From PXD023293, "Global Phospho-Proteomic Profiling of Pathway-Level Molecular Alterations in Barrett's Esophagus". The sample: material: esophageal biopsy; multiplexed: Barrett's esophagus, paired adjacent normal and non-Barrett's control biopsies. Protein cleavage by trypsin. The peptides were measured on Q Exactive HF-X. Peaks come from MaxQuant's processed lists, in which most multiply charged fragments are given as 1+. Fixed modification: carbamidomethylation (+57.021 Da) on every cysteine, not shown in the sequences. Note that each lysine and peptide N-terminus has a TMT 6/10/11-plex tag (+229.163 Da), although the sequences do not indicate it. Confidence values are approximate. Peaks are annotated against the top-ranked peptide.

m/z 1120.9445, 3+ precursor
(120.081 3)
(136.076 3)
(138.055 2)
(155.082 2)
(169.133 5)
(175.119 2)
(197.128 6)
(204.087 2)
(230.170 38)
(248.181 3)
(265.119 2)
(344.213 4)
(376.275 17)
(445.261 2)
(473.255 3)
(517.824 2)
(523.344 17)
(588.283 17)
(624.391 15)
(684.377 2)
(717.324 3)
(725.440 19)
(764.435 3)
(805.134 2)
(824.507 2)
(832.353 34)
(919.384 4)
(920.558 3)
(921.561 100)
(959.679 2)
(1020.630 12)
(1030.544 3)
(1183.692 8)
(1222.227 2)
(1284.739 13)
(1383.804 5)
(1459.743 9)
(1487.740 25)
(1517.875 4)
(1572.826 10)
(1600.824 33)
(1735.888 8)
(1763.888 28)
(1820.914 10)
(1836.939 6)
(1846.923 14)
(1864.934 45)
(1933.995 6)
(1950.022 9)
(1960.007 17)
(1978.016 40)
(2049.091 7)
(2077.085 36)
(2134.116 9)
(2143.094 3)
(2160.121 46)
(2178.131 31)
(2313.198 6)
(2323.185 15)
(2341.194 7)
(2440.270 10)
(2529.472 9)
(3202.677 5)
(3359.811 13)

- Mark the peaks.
  y1 376.28; y2 523.34; y3 624.39; y4 725.44; y5 824.51; y6 921.56; y7 1020.63; y8 1183.69; y9 1284.74; y10 1383.80; y18 2529.47; b1 344.21; b2 473.26; b3 588.28; b4 717.32; b5 832.35; b6 919.38; b9 1487.74; b10 1600.82; b11 1763.89; b12 1864.93; b13 1978.02; b14 2077.09; b15 2178.13; b16 2341.19; b17 2440.27; b12-H2O 1846.92; b13-H2O 1960.01; b15-H2O 2160.12; b16-H2O 2323.19; a2 445.26; a9 1459.74; a10 1572.83; a11 1735.89; a12 1836.94; a13 1950.02; a14 2049.09; a16 2313.20; internal VP-CO 169.13; internal VP 197.13; internal YT 265.12; imm. F 120.08; imm. Y 136.08; whole tag 230.17

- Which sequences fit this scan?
  NEDEDSPNKLYTLVTYVPVTTFK
Probability: 99%
Next best: n/a